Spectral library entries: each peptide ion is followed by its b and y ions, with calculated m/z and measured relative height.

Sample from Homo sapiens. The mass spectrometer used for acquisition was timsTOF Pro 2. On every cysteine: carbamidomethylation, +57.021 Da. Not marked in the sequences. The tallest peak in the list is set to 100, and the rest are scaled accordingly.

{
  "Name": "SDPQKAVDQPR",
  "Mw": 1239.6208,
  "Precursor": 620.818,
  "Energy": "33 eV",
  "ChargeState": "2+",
  "productMz": [300.119, 400.230, 428.178, 515.257, 556.273, 614.326, 627.310, 685.363, 726.378, 813.458, 841.405, 941.516, 1038.569],
  "rel": [69, 92, 53, 45, 53, 100, 91, 94, 46, 89, 53, 40, 46],
  "label": ["b3", "y3", "b4", "y4", "b5", "y5", "b6", "y6", "b7", "y7", "b8", "y8", "y9"]
}

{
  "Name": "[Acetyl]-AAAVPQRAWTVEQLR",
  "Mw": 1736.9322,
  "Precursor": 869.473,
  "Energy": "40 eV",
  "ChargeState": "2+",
  "productMz": [256.129, 288.203, 416.262, 736.410, 931.500, 993.526, 1002.537, 1322.685],
  "rel": [77, 100, 27, 54, 47, 45, 60, 48],
  "label": ["b3", "y2", "y3", "b7", "y7", "b9", "y8", "b12"]
}

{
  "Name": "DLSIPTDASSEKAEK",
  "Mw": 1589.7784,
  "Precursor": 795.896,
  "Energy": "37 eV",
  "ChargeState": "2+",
  "productMz": [229.118, 276.155, 316.150, 347.193, 429.234, 475.287, 691.362, 742.362, 778.394, 849.431, 964.458, 1065.506, 1162.559, 1244.600, 1362.675],
  "rel": [37, 48, 100, 30, 29, 33, 27, 29, 35, 40, 29, 28, 67, 8, 24],
  "label": ["b2", "y2", "b3", "y3", "b4", "y4", "y6", "b7", "y7", "y8", "y9", "y10", "y11", "b12", "y13"]
}

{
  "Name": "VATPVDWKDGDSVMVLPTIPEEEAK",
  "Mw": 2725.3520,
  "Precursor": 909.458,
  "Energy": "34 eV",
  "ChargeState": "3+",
  "productMz": [272.160, 351.669, 468.282, 507.261, 563.803, 583.309, 636.299, 678.858, 685.833, 702.330, 728.392, 751.353, 769.388, 771.908, 800.887, 815.415, 857.429, 857.932, 897.483, 916.462, 956.480, 1013.022, 1013.515, 1069.531, 1126.599, 1130.046, 1179.580, 1228.107],
  "rel": [32, 31, 12, 50, 28, 19, 33, 20, 30, 24, 12, 31, 27, 25, 62, 31, 56, 74, 26, 4, 24, 32, 100, 27, 39, 16, 20, 17],
  "label": ["b3", "y6 2+", "b5", "y9 2+", "y10 2+", "b6", "b12 2+", "y12 2+", "b13 2+", "y6", "y13 2+", "b14 2+", "b7", "y14 2+", "b15 2+", "y7", "b16 2+", "y16 2+", "b8", "y8", "b18 2+", "b19 2+", "y9", "b10", "y10", "y20 2+", "y21 2+", "y22 2+"]
}

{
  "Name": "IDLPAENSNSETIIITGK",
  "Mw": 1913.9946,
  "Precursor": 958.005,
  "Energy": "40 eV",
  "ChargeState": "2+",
  "productMz": [204.134, 305.182, 342.202, 418.266, 439.255, 510.292, 531.350, 639.335, 644.434, 753.378, 840.410, 874.524, 954.453, 961.556, 1041.485, 1162.631, 1276.674, 1384.659, 1476.754, 1573.807, 1610.827],
  "rel": [48, 71, 100, 97, 47, 44, 56, 46, 33, 41, 62, 9, 46, 9, 22, 73, 19, 21, 36, 23, 45],
  "label": ["y2", "y3", "b3", "y4", "b4", "b5", "y5", "b6", "y6", "b7", "b8", "y8", "b9", "y9", "b10", "y11", "y12", "b13", "y14", "y15", "b15"]
}

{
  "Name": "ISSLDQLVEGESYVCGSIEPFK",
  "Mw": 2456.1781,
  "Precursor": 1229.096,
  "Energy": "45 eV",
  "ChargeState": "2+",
  "productMz": [391.234, 520.277, 633.361, 644.325, 720.393, 757.409, 777.414, 856.477, 937.445, 985.520, 1036.513, 1042.542, 1171.584, 1258.616, 1286.609, 1472.673, 1601.715],
  "rel": [57, 90, 82, 42, 40, 53, 100, 86, 58, 56, 57, 36, 27, 30, 31, 79, 32],
  "label": ["y3", "y4", "y5", "b6", "y6", "b7", "y7", "b8", "y8", "b9", "y9", "b10", "b11", "b12", "y11", "y13", "y14"]
}

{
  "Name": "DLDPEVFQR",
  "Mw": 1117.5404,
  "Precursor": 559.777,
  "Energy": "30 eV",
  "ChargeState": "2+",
  "productMz": [229.118, 303.178, 344.145, 441.198, 450.246, 549.314, 669.309, 678.357, 775.410, 816.377, 890.437, 944.436],
  "rel": [13, 15, 17, 13, 22, 32, 5, 25, 100, 6, 66, 5],
  "label": ["b2", "y2", "b3", "b4", "y3", "y4", "b6", "y5", "y6", "b7", "y7", "b8"]
}

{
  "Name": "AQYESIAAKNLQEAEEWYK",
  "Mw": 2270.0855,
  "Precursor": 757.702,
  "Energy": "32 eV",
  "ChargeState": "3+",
  "productMz": [310.176, 363.166, 481.751, 492.209, 538.772, 541.743, 579.241, 595.314, 598.285, 625.298, 659.344, 692.325, 719.354, 723.865, 754.341, 754.873, 759.383, 763.362, 790.391, 823.905, 825.378, 834.399, 846.933, 888.426, 890.449, 954.420, 954.971, 962.494, 981.466, 1036.502, 1076.537, 1082.479, 1195.563],
  "rel": [11, 11, 18, 14, 13, 26, 20, 14, 15, 8, 14, 24, 22, 15, 15, 17, 23, 10, 18, 3, 17, 14, 22, 26, 23, 12, 8, 7, 14, 100, 2, 14, 5],
  "label": ["y2", "b3", "b9 2+", "b4", "b10 2+", "y8 2+", "b5", "b11 2+", "y9 2+", "y4", "b12 2+", "b6", "y11 2+", "b13 2+", "y5", "y12 2+", "b14 2+", "b7", "y13 2+", "b15 2+", "y6", "b8", "y14 2+", "b16 2+", "y15 2+", "y7", "y16 2+", "b9", "b17 2+", "y17 2+", "b10", "y8", "y9"]
}

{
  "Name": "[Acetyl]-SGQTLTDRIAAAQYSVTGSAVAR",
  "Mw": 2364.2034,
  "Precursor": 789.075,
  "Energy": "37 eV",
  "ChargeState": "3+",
  "productMz": [315.130, 345.224, 380.719, 416.178, 416.262, 424.235, 451.222, 503.294, 505.767, 507.764, 529.262, 543.283, 560.315, 569.796, 578.801, 605.315, 614.320, 630.309, 640.833, 661.363, 678.349, 745.336, 759.881, 760.431, 803.397, 847.463, 868.458, 901.437, 903.455, 918.982, 975.524, 1010.527, 1014.521, 1026.048, 1060.535, 1085.559, 1138.585, 1156.596, 1209.622, 1227.633, 1280.659, 1355.691],
  "rel": [12, 14, 12, 33, 9, 22, 7, 29, 14, 10, 6, 57, 100, 36, 28, 23, 30, 6, 4, 100, 15, 17, 10, 40, 19, 27, 14, 9, 2, 13, 8, 21, 17, 23, 7, 14, 11, 11, 8, 22, 2, 11],
  "label": ["b3", "y3", "y8 2+", "b4", "y4", "y9 2+", "b8 2+", "y5", "y10 2+", "b9 2+", "b5", "b10 2+", "y6", "y11 2+", "b11 2+", "y12 2+", "b12 2+", "b6", "y13 2+", "y7", "b13 2+", "b7", "b14 2+", "y8", "b15 2+", "y9", "y17 2+", "b8", "b17 2+", "y18 2+", "y19 2+", "y10", "b9", "y20 2+", "b21 2+", "b10", "y11", "b11", "y12", "b12", "y13", "b13"]
}

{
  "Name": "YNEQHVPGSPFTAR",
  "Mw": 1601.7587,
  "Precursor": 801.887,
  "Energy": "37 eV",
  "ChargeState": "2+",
  "productMz": [278.114, 347.204, 407.156, 494.272, 535.215, 591.325, 672.274, 735.378, 771.342, 832.431, 868.395, 925.416, 931.500, 1012.448, 1068.558, 1196.617, 1256.569],
  "rel": [7, 10, 13, 10, 4, 12, 37, 10, 71, 100, 7, 9, 21, 7, 11, 8, 5],
  "label": ["b2", "y3", "b3", "y4", "b4", "y5", "b5", "y7", "b6", "y8", "b7", "b8", "y9", "b9", "y10", "y11", "b11"]
}

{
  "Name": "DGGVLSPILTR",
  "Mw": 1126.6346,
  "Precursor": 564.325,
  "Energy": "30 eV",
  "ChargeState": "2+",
  "productMz": [230.077, 276.167, 329.146, 389.251, 442.230, 502.335, 529.262, 599.388, 626.314, 686.420, 739.398, 799.504, 852.483, 898.572, 953.530, 955.594, 1012.615],
  "rel": [22, 5, 15, 3, 7, 10, 8, 60, 3, 100, 3, 92, 2, 6, 2, 3, 3],
  "label": ["b3", "y2", "b4", "y3", "b5", "y4", "b6", "y5", "b7", "y6", "b8", "y7", "b9", "y8", "b10", "y9", "y10"]
}

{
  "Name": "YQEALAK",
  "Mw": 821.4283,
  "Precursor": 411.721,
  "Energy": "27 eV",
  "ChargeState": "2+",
  "productMz": [218.150, 292.129, 331.234, 402.271, 421.172, 492.209, 531.314, 605.293, 659.372],
  "rel": [12, 2, 20, 21, 25, 16, 59, 9, 100],
  "label": ["y2", "b2", "y3", "y4", "b3", "b4", "y5", "b5", "y6"]
}

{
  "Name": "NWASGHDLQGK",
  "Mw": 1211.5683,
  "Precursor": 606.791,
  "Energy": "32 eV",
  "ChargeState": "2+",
  "productMz": [301.130, 372.167, 445.277, 459.199, 560.304, 653.279, 697.363, 754.384, 768.306, 841.416, 881.390, 912.453, 1009.449, 1066.470, 1098.533],
  "rel": [42, 23, 51, 27, 91, 13, 25, 77, 5, 73, 37, 100, 24, 22, 20],
  "label": ["b2", "b3", "y4", "b4", "y5", "b6", "y6", "y7", "b7", "y8", "b8", "y9", "b9", "b10", "y10"]
}